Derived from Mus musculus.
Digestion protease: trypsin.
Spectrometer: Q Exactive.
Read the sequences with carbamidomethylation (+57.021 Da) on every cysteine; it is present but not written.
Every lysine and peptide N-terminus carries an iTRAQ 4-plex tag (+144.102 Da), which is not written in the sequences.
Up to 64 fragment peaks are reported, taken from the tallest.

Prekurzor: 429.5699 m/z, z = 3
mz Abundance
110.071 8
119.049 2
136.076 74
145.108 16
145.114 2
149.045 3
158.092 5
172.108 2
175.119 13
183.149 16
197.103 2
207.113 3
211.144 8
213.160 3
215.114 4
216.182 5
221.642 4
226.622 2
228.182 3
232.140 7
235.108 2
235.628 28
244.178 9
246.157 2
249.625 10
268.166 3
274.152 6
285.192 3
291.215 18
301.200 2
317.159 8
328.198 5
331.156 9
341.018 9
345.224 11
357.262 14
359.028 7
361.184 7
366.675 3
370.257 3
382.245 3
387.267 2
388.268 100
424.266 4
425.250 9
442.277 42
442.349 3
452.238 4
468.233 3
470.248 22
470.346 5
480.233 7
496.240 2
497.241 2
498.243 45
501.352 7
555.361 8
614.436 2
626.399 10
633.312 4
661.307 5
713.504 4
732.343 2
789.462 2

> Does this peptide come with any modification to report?
No, none to report.

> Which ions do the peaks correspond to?
* 110.07 = imm H
* 136.08 = imm Y
* 145.11 = intact tag
* 158.09 = y1-NH3
* 175.12 = y1
* 183.15 = internal LP-CO
* 207.11 = internal YA-CO
* 211.14 = internal LP
* 215.11 = y2-NH3
* 221.64 = y4++
* 232.14 = y2
* 235.11 = internal YA
* 246.16 = a1
* 249.63 = b3++
* 268.17 = internal PLG
* 274.15 = b1
* 328.20 = y3-NH3
* 331.16 = b4++
* 345.22 = y3
* 361.18 = b2
* 366.68 = b5++
* 424.27 = y4-H2O
* 425.25 = y4-NH3
* 442.28 = y4
* 470.25 = a3
* 480.23 = b3-H2O
* 498.24 = b3
* 555.36 = y5
* 626.40 = y6
* 633.31 = a4
* 661.31 = b4
* 732.34 = b5
* 789.46 = y7

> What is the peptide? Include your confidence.
ESHYALPLGR, probability 0.99

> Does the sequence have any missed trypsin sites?
No missed sites.

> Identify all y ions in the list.
y1, y2, y3, y4, y5, y6 and y7.

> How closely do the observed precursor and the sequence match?
Calc. m/z 429.5706, error -1.7 ppm.

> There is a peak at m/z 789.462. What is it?
The peak at m/z 789.462 is the ion y7, which here means the last 7 residues (YALPLGR), charge 1+.